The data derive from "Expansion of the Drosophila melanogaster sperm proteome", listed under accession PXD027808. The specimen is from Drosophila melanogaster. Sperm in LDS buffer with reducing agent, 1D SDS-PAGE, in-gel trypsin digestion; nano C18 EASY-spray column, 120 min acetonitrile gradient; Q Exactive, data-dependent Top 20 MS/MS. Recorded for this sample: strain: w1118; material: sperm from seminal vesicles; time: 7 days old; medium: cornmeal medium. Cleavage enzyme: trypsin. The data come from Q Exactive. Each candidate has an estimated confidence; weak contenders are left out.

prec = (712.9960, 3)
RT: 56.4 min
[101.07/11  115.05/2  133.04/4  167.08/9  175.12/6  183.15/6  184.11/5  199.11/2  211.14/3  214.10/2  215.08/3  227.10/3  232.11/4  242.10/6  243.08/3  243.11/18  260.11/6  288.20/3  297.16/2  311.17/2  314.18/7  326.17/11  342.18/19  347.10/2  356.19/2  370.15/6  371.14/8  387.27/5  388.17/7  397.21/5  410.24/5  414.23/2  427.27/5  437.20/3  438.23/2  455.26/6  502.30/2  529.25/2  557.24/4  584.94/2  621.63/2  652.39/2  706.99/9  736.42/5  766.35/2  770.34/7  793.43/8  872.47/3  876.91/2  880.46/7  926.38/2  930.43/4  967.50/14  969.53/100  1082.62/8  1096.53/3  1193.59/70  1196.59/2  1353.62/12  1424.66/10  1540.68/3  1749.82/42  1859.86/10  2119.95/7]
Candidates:
- QMQPLDAC[Carbamidomethyl]PESSGPHDVLR (0.99)
PTMs: carbamidomethylation on C8
Calculated mass: 2135.9728 Da
Share of listed intensity explained: 56%
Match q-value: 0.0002
Protein's organism: Drosophila melanogaster
Order taken from the database: Q1-M2, P4-L5, P14-H15
Ion assignments: 175.12 y1, 288.20 y2, 387.27 y3, 502.30 y4, 736.42 y6, 793.43 y7, 880.46 y8, 967.50 y9, 1096.53 y10, 1193.59 y11, 1353.62 y12, 1424.66 y13, 770.34 y14++, 1749.82 y16, 260.11 b2, 388.17 b3, 1859.86 y17-H2O, 930.43 y17-H2O++, 242.10 b2-H2O, 243.08 b2-NH3, 370.15 b3-H2O, 371.14 b3-NH3, 766.35 b7-H2O, 926.38 b8-H2O, 232.11 a2, 706.99 prec-H2O+++, 183.15 int(PL-CO), 199.11 int(PE-CO), 211.14 int(PL), 227.10 int(PE), 326.17 int(PLD), 347.10 int(DAC[Carbamidomethyl]), 397.21 int(PLDA), 557.24 int(PLDAC[Carbamidomethyl]), 133.04 immonium C(cam)
Likely co-fragmented peptide: GGQVIPGYGHAVLR/2 at m/z 712.39, with 115.05 b2, 243.11 b3, 342.18 b4, 455.26 b5, 652.39 y6, 872.47 y8, 969.53 y9, 1082.62 y10